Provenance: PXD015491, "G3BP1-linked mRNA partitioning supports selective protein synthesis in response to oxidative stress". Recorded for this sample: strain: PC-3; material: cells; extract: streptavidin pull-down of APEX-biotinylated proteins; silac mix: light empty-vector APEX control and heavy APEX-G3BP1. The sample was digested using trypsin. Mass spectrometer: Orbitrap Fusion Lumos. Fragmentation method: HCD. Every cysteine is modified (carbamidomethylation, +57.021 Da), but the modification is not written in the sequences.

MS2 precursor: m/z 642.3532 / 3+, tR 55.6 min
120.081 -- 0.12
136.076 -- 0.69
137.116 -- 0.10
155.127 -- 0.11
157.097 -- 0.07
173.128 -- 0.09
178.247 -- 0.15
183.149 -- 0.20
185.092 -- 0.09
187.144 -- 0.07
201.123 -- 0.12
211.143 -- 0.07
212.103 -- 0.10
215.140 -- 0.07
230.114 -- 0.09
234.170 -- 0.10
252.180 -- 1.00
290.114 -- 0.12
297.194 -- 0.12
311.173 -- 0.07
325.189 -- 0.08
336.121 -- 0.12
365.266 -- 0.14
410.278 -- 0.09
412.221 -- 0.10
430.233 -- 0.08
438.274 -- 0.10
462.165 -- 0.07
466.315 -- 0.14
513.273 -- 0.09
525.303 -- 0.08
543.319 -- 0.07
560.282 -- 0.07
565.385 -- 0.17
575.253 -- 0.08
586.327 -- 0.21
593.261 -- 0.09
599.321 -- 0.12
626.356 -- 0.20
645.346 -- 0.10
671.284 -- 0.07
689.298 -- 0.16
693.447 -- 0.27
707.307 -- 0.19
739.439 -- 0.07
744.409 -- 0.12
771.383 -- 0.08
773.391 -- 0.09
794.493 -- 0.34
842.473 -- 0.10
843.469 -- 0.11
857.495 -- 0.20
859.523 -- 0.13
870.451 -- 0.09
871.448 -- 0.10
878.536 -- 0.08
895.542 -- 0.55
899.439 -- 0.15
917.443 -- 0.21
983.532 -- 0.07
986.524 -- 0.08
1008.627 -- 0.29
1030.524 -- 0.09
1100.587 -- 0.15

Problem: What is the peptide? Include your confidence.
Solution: GSYGDLGGPIITTQVTIPK[Label:13C(6)15N(2)]
Confidence: 99%

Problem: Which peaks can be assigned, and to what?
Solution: 136.076 -> immonium Y, 137.116 -> y1-H2O, 155.127 -> y1, 173.128 -> internal-VT-CO, 187.144 -> internal-IT-CO, 201.123 -> internal-VT, 212.103 -> internal-GGP, 215.140 -> internal-IT, 230.114 -> internal-TQ, 234.170 -> y2-H2O, 252.180 -> y2, 290.114 -> b3-H2O, 325.189 -> internal-LGGP, 336.121 -> internal-YGD, 365.266 -> y3, 430.233 -> internal-TTQV, 462.165 -> b5-H2O, 466.315 -> y4, 565.385 -> y5, 575.253 -> b6-H2O, 593.261 -> b6, 689.298 -> b8-H2O, 693.447 -> y6, 707.307 -> b8, 794.493 -> y7, 895.542 -> y8, 899.439 -> b10-H2O, 917.443 -> b10, 1008.627 -> y9, 1030.524 -> b11

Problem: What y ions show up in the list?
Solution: y1, y2, y3, y4, y5, y6, y7, y8 and y9.

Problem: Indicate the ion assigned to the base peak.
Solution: At m/z 252.180 the ion is y2, which denotes the last 2 residues (PK), charge 1+.